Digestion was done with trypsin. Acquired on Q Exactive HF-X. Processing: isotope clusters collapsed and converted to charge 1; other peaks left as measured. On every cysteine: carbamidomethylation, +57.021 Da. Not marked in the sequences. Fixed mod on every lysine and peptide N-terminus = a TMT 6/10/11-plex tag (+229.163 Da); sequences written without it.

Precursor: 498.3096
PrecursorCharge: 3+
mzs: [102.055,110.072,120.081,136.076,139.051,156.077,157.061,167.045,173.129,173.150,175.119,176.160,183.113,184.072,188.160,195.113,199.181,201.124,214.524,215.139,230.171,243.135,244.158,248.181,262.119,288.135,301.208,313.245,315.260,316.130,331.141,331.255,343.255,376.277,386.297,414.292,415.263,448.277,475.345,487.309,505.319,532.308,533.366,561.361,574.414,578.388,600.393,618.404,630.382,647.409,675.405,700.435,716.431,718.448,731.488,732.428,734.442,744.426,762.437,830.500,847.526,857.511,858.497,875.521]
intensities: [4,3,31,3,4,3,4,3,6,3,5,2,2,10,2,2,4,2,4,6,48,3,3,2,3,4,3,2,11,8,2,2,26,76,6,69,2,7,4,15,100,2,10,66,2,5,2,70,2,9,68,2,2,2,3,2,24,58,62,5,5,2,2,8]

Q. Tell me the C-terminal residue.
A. Lysine, written K.

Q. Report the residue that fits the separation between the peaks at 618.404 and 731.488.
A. The residue matching the gap of 113.084 is leucine or isoleucine (L/I), residue mass 113.084.

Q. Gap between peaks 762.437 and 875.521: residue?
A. The two peaks differ by 113.084; this matches leucine or isoleucine (L/I), residue mass 113.084.

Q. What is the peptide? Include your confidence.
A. {"LAFNSLLEK": "99%"}

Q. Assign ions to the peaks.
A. 376.277 = y1, 505.319 = y2, 618.404 = y3, 731.488 = y4, 343.255 = b1, 414.292 = b2, 561.361 = b3, 675.405 = b4, 762.437 = b5, 875.521 = b6, 487.309 = y2-H2O, 244.158 = y2-H2O++, 600.393 = y3-H2O, 744.426 = b5-H2O, 857.511 = b6-H2O, 858.497 = b6-NH3, 315.260 = a1, 386.297 = a2, 533.366 = a3, 647.409 = a4, 734.442 = a5, 847.526 = a6, 173.129 = internal SL-CO, 183.113 = internal SL-H2O, 201.124 = internal SL, 215.139 = internal LE-CO, 243.135 = internal LE, 262.119 = internal FN, 102.055 = Imm-E, 120.081 = Imm-F, 230.171 = tag ion